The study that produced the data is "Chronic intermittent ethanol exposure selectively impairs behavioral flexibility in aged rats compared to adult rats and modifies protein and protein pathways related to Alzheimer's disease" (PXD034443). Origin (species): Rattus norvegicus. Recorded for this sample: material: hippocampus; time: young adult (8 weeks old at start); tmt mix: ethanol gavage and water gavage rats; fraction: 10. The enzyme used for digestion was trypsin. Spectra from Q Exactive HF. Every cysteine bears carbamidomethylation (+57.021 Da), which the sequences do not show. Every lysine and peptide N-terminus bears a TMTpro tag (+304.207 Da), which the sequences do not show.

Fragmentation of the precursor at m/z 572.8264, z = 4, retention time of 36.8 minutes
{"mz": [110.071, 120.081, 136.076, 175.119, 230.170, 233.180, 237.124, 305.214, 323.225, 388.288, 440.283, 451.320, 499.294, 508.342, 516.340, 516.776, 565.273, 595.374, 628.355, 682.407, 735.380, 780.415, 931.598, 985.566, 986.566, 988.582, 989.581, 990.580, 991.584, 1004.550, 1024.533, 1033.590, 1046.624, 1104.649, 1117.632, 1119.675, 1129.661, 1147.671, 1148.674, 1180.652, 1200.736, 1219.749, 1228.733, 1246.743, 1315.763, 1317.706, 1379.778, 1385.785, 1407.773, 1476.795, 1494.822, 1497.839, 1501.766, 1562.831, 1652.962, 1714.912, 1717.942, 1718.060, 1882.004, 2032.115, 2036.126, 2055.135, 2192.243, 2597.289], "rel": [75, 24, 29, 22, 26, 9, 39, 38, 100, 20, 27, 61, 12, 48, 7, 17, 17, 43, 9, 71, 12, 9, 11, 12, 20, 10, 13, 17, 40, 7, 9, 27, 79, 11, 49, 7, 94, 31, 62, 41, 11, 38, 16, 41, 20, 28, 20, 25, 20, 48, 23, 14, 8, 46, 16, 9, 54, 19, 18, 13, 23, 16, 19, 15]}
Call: GHKDTVCSLSSGK (0.99)
Mods: only the fixed ones
Calculated monoisotopic mass: 2287.2776 Da
Intensity explained: 35%
Backbone bonds with an ion: 9 of 12
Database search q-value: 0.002
Residues whose order the peaks leave open: G1-H2, C7-L9
Peak identities:
110.071  imm(H)
305.214  cleaved tag
451.320  y1
499.294  b2
508.342  y2
595.374  y3
682.407  y4
931.598  b3
1024.533  y7-H2O
1046.624  b4
1119.675  a5
1129.661  b5-H2O
1147.671  b5
1228.733  b6-H2O
1246.743  b6